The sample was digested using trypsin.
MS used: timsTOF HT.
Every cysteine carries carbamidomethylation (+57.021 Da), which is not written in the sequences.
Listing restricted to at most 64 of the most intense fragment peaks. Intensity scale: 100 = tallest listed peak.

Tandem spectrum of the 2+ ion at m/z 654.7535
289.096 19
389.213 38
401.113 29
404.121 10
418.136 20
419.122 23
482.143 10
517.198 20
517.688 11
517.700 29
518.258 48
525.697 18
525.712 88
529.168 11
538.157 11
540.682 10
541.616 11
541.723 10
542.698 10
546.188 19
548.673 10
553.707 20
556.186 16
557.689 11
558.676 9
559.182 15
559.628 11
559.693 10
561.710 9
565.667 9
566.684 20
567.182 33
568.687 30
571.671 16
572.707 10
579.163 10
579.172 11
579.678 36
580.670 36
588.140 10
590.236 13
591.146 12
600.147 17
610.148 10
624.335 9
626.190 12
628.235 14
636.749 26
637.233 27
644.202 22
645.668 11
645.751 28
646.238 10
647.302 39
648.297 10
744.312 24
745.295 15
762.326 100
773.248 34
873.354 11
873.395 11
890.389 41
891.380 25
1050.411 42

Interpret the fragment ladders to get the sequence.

Precursor at m/z 654.7535 and 2+, hence neutral mass 1307.492 Da.

y series, read from the C-terminus, starting from water plus a proton (19.018):
y? 389.213: +370.195 = residues not identified by this step
y? 518.258: +129.045 = E
y? 647.302: +129.044 = E
y? 762.326: +115.024 = D
y? 890.389: +128.063 = Q
y? 1050.411: +160.022 = C(+57.02)
Mass difference, last y ion to MH+: 258.09 = tentatively E + E

What the steps support is [258.09 Da]CQDEE[370.195 Da]; they leave the rest open.

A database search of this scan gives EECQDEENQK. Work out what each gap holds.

EE accounts for the 258.09 gap (calc. 258.085).
NQK accounts for the 370.195 gap (calc. 370.196).
The whole peptide comes to 1307.494 Da, against 1307.492 measured.

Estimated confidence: 0.99
Annotated peaks:
  389.213 y3
  518.258 y4
  647.302 y5
  762.326 y6
  890.389 y7
  1050.411 y8
  525.712 y8^2
  590.236 y9^2
  419.122 b3
  744.312 y6-H2O
  745.295 y6-NH3
  873.354 y7-NH3
  517.198 y8-NH3^2
  401.113 b3-H2O
  529.168 b4-H2O
  644.202 b5-H2O
  773.248 b6-H2O
  645.751 parent-H2O^2
  646.238 parent-NH3^2
  289.096 internal-CQ
  404.121 internal-CQD
  418.136 internal-ECQ